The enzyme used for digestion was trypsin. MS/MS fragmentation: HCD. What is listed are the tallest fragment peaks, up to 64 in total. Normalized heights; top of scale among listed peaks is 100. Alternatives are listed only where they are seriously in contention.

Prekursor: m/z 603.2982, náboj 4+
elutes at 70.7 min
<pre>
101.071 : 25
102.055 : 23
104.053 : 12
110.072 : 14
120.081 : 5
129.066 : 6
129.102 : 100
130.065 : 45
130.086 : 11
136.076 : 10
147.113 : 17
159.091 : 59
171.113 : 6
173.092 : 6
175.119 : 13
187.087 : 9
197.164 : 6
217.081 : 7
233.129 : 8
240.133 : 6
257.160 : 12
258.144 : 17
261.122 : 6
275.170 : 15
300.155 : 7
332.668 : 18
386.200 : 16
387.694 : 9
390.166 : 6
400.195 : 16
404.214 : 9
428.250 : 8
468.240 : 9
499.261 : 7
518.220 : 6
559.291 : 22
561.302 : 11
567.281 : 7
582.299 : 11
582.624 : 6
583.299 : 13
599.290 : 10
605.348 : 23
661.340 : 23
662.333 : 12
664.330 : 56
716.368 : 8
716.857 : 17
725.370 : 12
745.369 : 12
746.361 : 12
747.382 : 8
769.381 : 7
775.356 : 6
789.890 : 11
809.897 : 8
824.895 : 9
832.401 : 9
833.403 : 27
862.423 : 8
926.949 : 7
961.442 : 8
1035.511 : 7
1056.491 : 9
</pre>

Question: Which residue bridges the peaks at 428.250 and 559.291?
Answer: Measured gap 131.041 versus residue mass 131.040: a match to methionine (M).

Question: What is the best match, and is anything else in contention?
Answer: KLGEMWSEQSAKDKQPYEQK (almost certain)

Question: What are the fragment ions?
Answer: 101.07 -> immonium Q, 102.06 -> immonium E, 104.05 -> immonium M, 129.10 -> y1-H2O, 130.09 -> y1-NH3, 136.08 -> immonium Y, 147.11 -> y1, 159.09 -> immonium W, 171.11 -> internal LG, 217.08 -> internal SE, 233.13 -> internal PY-CO, 257.16 -> y2-H2O, 258.14 -> y2-NH3, 261.12 -> internal PY, 275.17 -> y2, 300.16 -> internal LGE, 332.67 -> y5(2+), 386.20 -> y3-H2O, 387.69 -> y6-H2O(2+), 390.17 -> internal PYE, 404.21 -> y3, 428.25 -> b4, 518.22 -> internal QPYE, 559.29 -> b5, 567.28 -> y4, 661.34 -> y11(2+), 664.33 -> y5, 716.37 -> y12-H2O(2+), 716.86 -> y12-NH3(2+), 725.37 -> y12(2+), 745.37 -> b6, 775.36 -> y6-NH3, 789.89 -> y13(2+), 809.90 -> b14(2+), 824.90 -> y14-NH3(2+), 832.40 -> b7, 833.40 -> y14(2+), 961.44 -> b8, 1035.51 -> y8, 1056.49 -> y17(2+)